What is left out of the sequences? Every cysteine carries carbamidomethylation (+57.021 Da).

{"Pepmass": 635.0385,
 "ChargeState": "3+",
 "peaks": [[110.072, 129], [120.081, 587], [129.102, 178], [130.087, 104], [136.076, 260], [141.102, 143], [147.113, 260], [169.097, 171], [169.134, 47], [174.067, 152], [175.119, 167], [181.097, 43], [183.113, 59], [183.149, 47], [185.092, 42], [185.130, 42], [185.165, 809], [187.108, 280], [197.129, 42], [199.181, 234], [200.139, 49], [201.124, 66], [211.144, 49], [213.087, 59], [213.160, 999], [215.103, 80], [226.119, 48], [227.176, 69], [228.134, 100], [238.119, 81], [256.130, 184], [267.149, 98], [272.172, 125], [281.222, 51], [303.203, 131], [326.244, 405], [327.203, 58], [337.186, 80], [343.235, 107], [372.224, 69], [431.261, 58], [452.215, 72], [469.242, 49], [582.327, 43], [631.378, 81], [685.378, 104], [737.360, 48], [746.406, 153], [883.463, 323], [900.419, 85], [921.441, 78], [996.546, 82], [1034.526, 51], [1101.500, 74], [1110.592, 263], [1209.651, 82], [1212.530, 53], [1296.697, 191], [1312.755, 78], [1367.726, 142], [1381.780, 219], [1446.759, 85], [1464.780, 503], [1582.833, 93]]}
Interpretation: LVLIPASVNLHDSIQGVK
Confidence: confident
Not ruled out: none found
PTMs: none | Calculated mass: 1902.0938 Da | Cleavages seen: 14 of 17 | Measured neutral mass: 1902.094 Da
Peak assignments: 213.16 (b2), 185.17 (a2), 1464.78 (y14), 326.24 (b3), 883.46 (y8), 187.11 (internal SV), 1110.59 (y10), 147.11 (y1), 199.18 (internal LI-CO), 1296.70 (y12), 256.13 (internal PAS), 129.10 (y1-H2O), 169.10 (internal PA), 746.41 (y7), 141.10 (internal PA-CO), 1367.73 (y13), 303.20 (y3), 110.07 (imm. H), 130.09 (y1-NH3), 228.13 (internal NL), 1446.76 (y14-H2O), 1209.65 (y11), 996.55 (y9), 238.12 (internal PAS-H2O), 631.38 (y6), 227.18 (internal LI), 201.12 (internal SI), 183.11 (internal SI-H2O), 431.26 (y4), 327.20 (internal VNL), 200.14 (internal NL-CO), 211.14 (internal IP), 469.24 (internal PASVN), 183.15 (internal IP-CO), 582.33 (internal PASVNL)

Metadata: The study's record names Spodoptera frugiperda and Trichoplusia ni. Conditions of this sample: strain: Sf21; material: cells; extract: tryptic peptides, high pH reversed-phase prefractionated; method: MaxQuant Andromeda peak list, HCD FTMS. Digestion was done with trypsin. Multiply charged fragments may be listed at their singly charged m/z, since the data were charge-deconvoluted.